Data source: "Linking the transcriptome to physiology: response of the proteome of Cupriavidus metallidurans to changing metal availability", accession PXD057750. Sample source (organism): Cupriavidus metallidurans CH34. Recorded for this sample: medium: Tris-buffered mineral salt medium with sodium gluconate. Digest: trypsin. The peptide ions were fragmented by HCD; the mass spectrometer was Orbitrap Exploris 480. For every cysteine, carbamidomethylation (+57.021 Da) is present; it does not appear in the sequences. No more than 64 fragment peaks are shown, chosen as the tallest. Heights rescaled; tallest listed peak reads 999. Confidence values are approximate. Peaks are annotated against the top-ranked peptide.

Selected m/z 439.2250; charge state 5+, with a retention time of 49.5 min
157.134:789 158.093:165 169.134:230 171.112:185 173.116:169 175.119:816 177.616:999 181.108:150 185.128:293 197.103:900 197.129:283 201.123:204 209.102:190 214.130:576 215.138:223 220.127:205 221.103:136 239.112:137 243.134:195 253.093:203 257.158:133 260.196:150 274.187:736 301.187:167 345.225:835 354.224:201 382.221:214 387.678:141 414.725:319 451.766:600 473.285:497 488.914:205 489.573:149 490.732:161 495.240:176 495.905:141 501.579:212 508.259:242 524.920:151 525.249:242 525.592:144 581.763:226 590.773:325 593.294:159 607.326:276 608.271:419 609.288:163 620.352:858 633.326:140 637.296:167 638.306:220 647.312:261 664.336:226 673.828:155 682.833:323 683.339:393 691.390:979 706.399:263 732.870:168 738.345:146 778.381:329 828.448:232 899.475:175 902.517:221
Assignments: y(1) +R 175.119; y(2) +V 274.187; y(3) +A 345.225; y(3)(2+) 173.116; y(5) +GA 473.285; y(6) +F 620.352; y(7) +A 691.390; y(8) +H 828.448; y(8)(2+) 414.725; y(9) +A 899.475; y(13)(2+) 664.336; y(14)(2+) +H 732.870; y(14)(3+) 488.914; b(2) +GR 214.130; b(4) +PA 382.221; b(5)(2+) +G 220.127; b(10)(2+) 490.732; b(12)(2+) +AE 590.773; b(13)(2+) +L 647.312; b(14)(2+) +A 682.833; b(16)(3+) +HA 524.920; y(1)-17 158.093; y(2)-17 257.158; b(2)-17 197.103; b(6)-18 508.259; b(12)-18(2+) 581.763; b(13)-18(2+) 638.306; b(14)-18(2+) 673.828; a(4) 354.224; int LA-28 157.134; int AV 171.112; int AH-28 181.108; int LA 185.128; int AH 209.102; int EL-28 215.138; int TH-18 221.103; int TH 239.112; int EL 243.134; int HD 253.093; b(16)(3+) M+1 525.249; b(14)(2+) M+1 683.339
Putative peptide: GRPAGSTTHDAELAHAFGAAVR - 0.99
Mods: none
Molecular formula: C93H146N32O30
Mass error: +0.2 ppm
Share of listed intensity explained: 70%
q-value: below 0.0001
Order not shown by the fragments: G1-R2, P3-A4, S6-T8, A11-E12, G18-A19